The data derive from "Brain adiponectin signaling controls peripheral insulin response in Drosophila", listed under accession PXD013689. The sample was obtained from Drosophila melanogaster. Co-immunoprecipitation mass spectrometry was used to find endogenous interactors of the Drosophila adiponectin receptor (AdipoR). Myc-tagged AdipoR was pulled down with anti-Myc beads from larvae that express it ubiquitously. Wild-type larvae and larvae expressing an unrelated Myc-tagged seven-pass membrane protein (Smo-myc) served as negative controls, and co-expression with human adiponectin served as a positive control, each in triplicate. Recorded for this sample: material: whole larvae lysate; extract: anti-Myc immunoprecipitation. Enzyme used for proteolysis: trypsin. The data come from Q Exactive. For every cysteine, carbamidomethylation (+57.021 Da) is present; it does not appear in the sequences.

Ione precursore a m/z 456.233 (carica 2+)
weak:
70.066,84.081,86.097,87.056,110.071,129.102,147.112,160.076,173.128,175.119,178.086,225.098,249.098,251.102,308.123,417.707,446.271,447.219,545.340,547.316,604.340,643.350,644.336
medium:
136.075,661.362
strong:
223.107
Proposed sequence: SYGGTGTLR 99%
Calculated monoisotopic mass: 910.4508 Da | Share of listed intensity explained: 86% | From protein: Terribly reduced optic lobes, isoform BD (trol, A0ACD4DAU3) | Location: 1608-1616 | Stretches of unproven order: S1-Y2, G6-L8
Marked peaks:
| m/z | ion |
|---|---|
| 175.119 | y1 |
| 446.271 | y4 |
| 547.316 | y5 |
| 604.340 | y6 |
| 661.362 | y7 |
| 251.102 | b2 |
| 308.123 | b3 |
| 643.350 | y7-H2O |
| 644.336 | y7-NH3 |
| 223.107 | a2 |
| 86.097 | L/I immonium |
| 136.075 | Y immonium |